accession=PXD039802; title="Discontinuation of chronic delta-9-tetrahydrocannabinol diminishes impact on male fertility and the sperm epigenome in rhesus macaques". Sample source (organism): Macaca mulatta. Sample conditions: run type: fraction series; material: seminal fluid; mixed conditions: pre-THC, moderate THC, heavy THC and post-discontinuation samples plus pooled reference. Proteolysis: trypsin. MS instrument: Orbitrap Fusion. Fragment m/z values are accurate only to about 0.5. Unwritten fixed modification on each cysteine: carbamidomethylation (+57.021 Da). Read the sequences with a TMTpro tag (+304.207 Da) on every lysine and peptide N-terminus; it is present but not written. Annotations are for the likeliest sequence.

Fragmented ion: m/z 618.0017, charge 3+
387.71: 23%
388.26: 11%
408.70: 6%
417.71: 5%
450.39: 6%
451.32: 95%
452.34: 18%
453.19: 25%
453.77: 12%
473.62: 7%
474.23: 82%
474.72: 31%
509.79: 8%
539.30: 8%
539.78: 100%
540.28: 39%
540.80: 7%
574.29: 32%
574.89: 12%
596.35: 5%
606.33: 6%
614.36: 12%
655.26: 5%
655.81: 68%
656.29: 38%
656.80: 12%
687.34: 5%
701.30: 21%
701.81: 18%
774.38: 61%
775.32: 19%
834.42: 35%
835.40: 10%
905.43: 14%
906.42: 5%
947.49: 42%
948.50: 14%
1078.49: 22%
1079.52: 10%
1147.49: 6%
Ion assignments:
mz,ion
539.78,b7++
451.32,y1+
474.23,b6++
774.38,y3+
947.49,b6+
834.42,b5+
574.29,y6++
453.19,y4++
387.71,y3++
1078.49,b7+
701.30,b9++
775.32,y3+ M+1
452.34,y1+ M+1
948.50,b6+ M+1
905.43,y4+
614.36,y2+
835.40,b5+ M+1
1079.52,b7+ M+1
509.79,y5++
408.70,b5-H2O++
1147.49,y6+
687.34,b4-H2O+
417.71,b5++
906.42,y4+ M+1
596.35,y2-H2O+
Suggested sequence: VEATEIMCYK (confident, 99%)
Chemical formula: C69[13C]14H136N14[15N]4O24S2; Error: +3.5 ppm; Matched intensity: 71%; Bond coverage: 6 of 9; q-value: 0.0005; Taxon: Macaca mulatta